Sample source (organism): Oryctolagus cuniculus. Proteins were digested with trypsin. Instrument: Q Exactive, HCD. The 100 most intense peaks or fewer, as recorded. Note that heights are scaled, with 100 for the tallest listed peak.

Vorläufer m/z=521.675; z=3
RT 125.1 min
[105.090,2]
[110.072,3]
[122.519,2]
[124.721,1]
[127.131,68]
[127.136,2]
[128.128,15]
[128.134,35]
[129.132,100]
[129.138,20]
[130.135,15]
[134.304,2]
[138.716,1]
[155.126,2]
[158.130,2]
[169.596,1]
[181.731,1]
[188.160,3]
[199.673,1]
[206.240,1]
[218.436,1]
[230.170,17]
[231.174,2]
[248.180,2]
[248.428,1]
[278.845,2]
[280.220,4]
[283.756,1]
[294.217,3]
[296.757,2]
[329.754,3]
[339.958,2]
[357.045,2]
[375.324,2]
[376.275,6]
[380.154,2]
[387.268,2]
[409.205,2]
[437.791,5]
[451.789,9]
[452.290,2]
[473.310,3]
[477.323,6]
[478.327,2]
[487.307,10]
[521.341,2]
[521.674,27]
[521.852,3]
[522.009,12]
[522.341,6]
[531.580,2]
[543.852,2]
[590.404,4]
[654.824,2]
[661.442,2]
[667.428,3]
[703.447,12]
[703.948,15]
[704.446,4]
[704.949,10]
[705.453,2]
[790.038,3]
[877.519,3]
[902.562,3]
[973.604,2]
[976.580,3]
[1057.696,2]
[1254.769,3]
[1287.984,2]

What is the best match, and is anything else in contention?
* [+229.1629]-K[+229.1629]VSEALTK[+229.1629]	almost certain, 99%

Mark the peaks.
m/z 127.131: tag reporter
m/z 127.136: tag reporter
m/z 128.128: tag reporter
m/z 128.134: tag reporter
m/z 129.132: tag reporter
m/z 129.138: tag reporter
m/z 130.135: tag reporter
m/z 230.170: tag ion
m/z 231.174: tag ion isotope
m/z 294.217: b1^2
m/z 376.275: y1
m/z 387.268: b3^2
m/z 451.789: b4^2
m/z 452.290: b4^2 isotope
m/z 477.323: y2
m/z 478.327: y2 isotope
m/z 487.307: b5^2
m/z 521.674: precursor^3
m/z 522.009: precursor^3 isotope
m/z 522.341: precursor^3 2nd isotope
m/z 543.852: b6^2
m/z 590.404: y3
m/z 661.442: y4
m/z 877.519: y6
m/z 902.562: b4
m/z 973.604: b5
m/z 976.580: y7

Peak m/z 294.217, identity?
The ion observed at m/z 294.217 is b1^2. It represents the first residue (K), charge 2+.